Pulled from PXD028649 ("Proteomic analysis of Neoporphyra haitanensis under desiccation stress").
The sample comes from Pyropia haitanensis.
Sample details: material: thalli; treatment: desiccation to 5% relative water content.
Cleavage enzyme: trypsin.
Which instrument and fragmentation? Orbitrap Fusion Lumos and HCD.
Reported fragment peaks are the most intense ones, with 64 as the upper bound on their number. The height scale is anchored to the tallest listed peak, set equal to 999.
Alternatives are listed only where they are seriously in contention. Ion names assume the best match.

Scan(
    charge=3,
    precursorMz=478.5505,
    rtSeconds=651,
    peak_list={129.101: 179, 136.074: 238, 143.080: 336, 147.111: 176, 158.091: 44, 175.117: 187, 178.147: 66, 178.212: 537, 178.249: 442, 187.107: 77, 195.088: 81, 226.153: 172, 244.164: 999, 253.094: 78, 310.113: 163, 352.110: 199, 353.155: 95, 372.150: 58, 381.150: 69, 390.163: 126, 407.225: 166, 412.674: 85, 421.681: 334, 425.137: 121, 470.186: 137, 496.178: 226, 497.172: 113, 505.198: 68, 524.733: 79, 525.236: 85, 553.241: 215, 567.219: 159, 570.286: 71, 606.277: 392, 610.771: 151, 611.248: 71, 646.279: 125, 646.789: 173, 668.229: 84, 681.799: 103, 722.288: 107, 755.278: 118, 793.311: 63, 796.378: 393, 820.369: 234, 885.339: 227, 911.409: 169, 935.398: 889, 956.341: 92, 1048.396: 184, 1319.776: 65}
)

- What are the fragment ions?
  y1	147.111
y2	244.164
y3	407.225
y4	570.286
y6	796.378
y7	911.409
y8++	524.733
y9++	553.241
y10++	610.771
y11++	646.279
y12++	681.799
b2	143.080
y1-H2O	129.101
y2-H2O	226.153
b10-H2O++	505.198
int. DGH	310.113
int. PEY-H2O	372.150
int. ADGH	381.150
int. PEY	390.163
int. DGHD	425.137
imm Y	136.074
y8++ isotope	525.236

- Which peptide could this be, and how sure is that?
  1) AAADGHDPEYYPK - 99%

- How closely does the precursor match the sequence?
  Theory gives m/z 478.5492; the error is then +2.6 ppm.

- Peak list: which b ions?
  b2.